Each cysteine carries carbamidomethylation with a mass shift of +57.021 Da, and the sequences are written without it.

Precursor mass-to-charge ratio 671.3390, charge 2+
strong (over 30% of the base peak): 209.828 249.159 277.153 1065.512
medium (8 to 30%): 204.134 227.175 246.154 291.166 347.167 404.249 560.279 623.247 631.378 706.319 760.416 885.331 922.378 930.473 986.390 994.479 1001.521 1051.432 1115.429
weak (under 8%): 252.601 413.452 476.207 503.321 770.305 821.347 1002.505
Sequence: YLASM(ox)EGAVLSGK (0.99)
PTMs: oxidation on M5
Error: -0.9 ppm
Explained intensity: 58%
Cleavages seen: 8 of 12
Neutral mass: 1340.663 Da
Order not shown by the fragments: Y1-L2, S4-M5, G7-A8, G12-K13
Assigned peaks: a2 249.159 | b2 277.153 | y11 1065.512 | y4 404.249 | y11-CH4SO 1001.521 | y3 291.166 | y7 631.378 | y8 760.416 | y10 994.479 | y2 204.134 | b8-H2O 821.347 | y5 503.321

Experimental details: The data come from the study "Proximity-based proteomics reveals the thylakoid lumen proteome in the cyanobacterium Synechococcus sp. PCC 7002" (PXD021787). The study's record names Synechococcus sp. and Picosynechococcus sp. PCC 7002. The peptides come from proteins digested with trypsin. The mass spectrometer was Q Exactive HF-X. The software merged each recognised isotope cluster into one peak at charge 1.